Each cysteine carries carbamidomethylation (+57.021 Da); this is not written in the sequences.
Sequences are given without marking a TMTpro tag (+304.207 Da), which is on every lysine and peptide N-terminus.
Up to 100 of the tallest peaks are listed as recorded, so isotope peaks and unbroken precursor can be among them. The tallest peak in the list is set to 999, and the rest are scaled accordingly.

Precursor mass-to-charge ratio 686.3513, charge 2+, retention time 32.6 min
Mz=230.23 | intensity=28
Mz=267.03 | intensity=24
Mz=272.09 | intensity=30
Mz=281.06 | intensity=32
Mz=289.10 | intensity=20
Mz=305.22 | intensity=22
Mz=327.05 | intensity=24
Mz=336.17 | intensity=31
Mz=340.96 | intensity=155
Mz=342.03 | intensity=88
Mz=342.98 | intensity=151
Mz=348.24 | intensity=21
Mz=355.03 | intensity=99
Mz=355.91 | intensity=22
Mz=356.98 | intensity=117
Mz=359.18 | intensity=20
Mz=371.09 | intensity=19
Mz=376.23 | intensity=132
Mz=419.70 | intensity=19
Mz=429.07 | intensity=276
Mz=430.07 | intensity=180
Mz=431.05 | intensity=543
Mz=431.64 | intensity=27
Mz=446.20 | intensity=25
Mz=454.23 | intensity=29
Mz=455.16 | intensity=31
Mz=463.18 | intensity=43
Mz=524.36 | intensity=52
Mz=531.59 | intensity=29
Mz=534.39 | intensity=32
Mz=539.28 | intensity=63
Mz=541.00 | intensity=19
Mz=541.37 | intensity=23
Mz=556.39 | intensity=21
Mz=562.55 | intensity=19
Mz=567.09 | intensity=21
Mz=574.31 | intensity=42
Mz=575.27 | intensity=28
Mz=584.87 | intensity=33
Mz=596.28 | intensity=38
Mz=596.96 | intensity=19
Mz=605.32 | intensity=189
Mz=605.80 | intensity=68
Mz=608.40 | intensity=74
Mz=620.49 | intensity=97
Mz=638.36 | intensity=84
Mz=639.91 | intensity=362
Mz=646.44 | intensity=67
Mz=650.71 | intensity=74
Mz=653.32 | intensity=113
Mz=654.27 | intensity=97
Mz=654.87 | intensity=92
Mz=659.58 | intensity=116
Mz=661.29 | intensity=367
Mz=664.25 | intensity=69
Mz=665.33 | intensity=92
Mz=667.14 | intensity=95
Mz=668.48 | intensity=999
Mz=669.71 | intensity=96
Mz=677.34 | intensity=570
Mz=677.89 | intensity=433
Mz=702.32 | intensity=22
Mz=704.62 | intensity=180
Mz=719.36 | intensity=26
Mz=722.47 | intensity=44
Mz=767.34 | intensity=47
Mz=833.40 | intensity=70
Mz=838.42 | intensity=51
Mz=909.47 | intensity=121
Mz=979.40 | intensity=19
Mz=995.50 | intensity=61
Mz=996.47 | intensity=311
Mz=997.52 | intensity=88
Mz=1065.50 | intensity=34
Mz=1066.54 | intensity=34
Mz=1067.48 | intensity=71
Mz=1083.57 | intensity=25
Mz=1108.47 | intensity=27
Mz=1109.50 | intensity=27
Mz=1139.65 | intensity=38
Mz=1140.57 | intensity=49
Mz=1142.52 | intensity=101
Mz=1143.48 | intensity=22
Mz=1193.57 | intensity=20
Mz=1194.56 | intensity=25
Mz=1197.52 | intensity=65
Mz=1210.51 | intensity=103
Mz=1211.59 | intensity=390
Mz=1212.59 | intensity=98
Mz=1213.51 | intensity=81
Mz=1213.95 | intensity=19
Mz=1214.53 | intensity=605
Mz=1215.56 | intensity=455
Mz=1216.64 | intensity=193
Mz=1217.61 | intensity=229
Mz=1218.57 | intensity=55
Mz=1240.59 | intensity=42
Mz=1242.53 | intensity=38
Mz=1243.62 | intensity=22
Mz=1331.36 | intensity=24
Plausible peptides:
* AYNNAASSGGR: 99%
Modified residues: only the fixed ones; Formula: C50[13C]7H91N17[15N]2O20; Theoretical neutral mass: 1370.6863 Da; Error: +1.3 ppm; Backbone bonds with an ion: 9 of 10; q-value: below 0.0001; From protein: Transcription termination factor Rho (rho, A0A291QAB0); Position in protein: 235-245; Neutral mass: 1370.688 Da
Fragment matches:
  289.10 y3
  463.18 y5
  534.39 y6
  605.32 y7
  719.36 y8
  833.40 y9
  996.47 y10
  539.28 b2
  653.32 b3
  767.34 b4
  838.42 b5
  909.47 b6
  1083.57 b8
  1140.57 b9
  1197.52 b10
  272.09 y3-NH3
  359.18 y4-NH3
  446.20 y5-NH3
  702.32 y8-NH3
  1065.50 b8-H2O
  1066.54 b8-NH3
  348.24 a1
  376.23 y4 or b1
  677.34 prec-H2O++
  997.52 y10 iso1

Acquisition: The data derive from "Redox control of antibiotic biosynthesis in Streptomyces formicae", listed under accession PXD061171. Sampled organism(s): Streptomyces formicae. Experimental condition: material: whole-cell biomass; medium: SFM agar; time: 5 days growth. The enzyme used for digestion was trypsin. Fragmentation was carried out by CID, with Orbitrap Eclipse as the instrument. The fragment scans are low resolution (about ±0.5 m/z).